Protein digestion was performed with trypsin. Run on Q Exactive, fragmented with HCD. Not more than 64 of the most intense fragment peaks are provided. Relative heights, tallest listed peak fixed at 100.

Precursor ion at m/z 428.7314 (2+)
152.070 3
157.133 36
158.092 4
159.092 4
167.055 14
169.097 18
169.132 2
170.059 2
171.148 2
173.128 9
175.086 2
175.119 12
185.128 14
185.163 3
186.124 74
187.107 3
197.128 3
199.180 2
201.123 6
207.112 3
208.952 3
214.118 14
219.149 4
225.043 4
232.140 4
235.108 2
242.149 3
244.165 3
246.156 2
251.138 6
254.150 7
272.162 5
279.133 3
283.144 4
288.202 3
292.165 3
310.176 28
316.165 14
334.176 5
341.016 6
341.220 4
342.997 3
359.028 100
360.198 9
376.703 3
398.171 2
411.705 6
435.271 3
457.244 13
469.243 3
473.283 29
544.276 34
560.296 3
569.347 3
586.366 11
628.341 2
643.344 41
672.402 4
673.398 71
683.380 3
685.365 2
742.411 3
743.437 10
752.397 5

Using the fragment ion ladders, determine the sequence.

Precursor m/z 428.7314, charge 2+, neutral mass 855.448 Da.

Starting from water plus a proton (19.018), the y series reads from the C-terminus:
y2 310.176: +291.158 = a gap (could be K + Y, in either order)
y3 457.244: +147.068 = F
y4 544.276: +87.032 = S
y5 643.344: +99.068 = V
y6 742.411: +99.067 = V
MH+ exceeds the last y ion by 114.04, corresponding to N

Result: NVVSF[291.158], incomplete where a mass is shown.

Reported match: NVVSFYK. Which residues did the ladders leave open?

291.158: YK, 291.158 by calculation
Total: 855.449 Da calculated, 855.448 Da from the precursor.

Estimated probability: 99%
Interpreted peaks:
186.124 → a2
214.118 → b2
292.165 → y2-H2O
310.176 → y2
316.165 → VSF-H2O internal
334.176 → VSF internal
398.171 → SFY internal
457.244 → y3
544.276 → y4
643.344 → y5
742.411 → y6